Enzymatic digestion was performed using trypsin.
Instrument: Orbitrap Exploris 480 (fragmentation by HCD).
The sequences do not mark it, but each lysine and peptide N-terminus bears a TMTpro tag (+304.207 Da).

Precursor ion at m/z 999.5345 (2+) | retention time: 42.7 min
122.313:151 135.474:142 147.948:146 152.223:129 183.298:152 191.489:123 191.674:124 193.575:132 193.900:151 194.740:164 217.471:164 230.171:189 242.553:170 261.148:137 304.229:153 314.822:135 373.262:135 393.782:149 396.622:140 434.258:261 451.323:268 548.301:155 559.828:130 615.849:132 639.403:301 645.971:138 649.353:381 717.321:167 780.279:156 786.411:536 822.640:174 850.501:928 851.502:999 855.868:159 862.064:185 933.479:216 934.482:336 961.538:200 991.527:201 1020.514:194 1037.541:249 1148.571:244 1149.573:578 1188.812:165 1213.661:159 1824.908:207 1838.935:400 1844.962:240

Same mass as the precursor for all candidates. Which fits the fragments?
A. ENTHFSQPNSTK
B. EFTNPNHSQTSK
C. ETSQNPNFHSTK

A, sequence ENTHFSQPNSTK.

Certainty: 99%
Peak identities:
m/z 434.258: b1
m/z 451.323: y1
m/z 548.301: b2
m/z 639.403: y3
m/z 649.353: b3
m/z 786.411: b4
m/z 850.501: y5
m/z 851.502: y5 M+1
m/z 933.479: b5
m/z 961.538: y6-NH3
m/z 1020.514: b6
m/z 1148.571: b7